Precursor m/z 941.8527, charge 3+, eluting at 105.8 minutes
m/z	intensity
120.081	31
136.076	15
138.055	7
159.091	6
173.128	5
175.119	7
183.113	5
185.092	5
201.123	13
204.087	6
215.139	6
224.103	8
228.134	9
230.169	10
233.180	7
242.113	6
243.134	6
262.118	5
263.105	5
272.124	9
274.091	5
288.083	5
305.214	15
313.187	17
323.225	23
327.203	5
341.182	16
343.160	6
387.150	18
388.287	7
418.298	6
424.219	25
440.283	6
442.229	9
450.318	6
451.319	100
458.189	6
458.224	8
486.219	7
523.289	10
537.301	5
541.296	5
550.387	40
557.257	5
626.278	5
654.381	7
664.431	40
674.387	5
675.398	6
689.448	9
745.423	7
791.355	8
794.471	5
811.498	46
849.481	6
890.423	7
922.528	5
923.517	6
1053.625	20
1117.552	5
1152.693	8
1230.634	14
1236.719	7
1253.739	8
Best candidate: VDDGVASFVLNLPSGVTVLEFNVK[TMTpro] 99%
Modifications: a TMTpro tag on K24
Monoisotopic mass: 2822.5391 Da
Bonds covered: 14 of 23
From protein: Complement C5 (C5, P01031)
Position in protein: 413-436
Observed mass: 2822.536 Da
Residues whose order the peaks leave open: V1-G4, S7-F8, L10-N11, P13-V16, L19-E20
Matched peaks:
* 451.32 = y1
* 811.50 = y4
* 550.39 = y2
* 664.43 = y3
* 120.08 = imm. F
* 1053.63 = y6
* 387.15 = b4
* 341.18 = internal PSGV
* 305.21 = tag ion
* 1230.63 = b12
* 201.12 = internal VT
* 228.13 = internal LN
* 442.23 = internal PSGVT
* 272.12 = internal DGV
* 224.10 = internal PSG-H2O
* 1152.69 = y7
* 1253.74 = y8
* 458.22 = a5
* 791.36 = b8
* 1236.72 = y8-NH3
* 486.22 = b5
* 890.42 = b9
* 343.16 = internal DGVA
* 243.13 = internal LE
* 215.14 = internal LE-CO
* 923.52 = y5-NH3
* 440.28 = internal VLNL
* 242.11 = internal PSG
* 262.12 = internal FN
* 185.09 = internal PS
* 288.08 = internal DDG
* 557.26 = b6
* 327.20 = internal VLN
* 922.53 = y5-H2O
* 1117.55 = b11
* 183.11 = internal VT-H2O
* 173.13 = internal VT-CO
* 794.47 = y4-NH3
* 626.28 = b7-H2O
* 541.30 = internal PSGVTV

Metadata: Taxonomy: Homo sapiens. The sample was digested using trypsin. Instrument: Orbitrap Exploris 480 (fragmentation by HCD).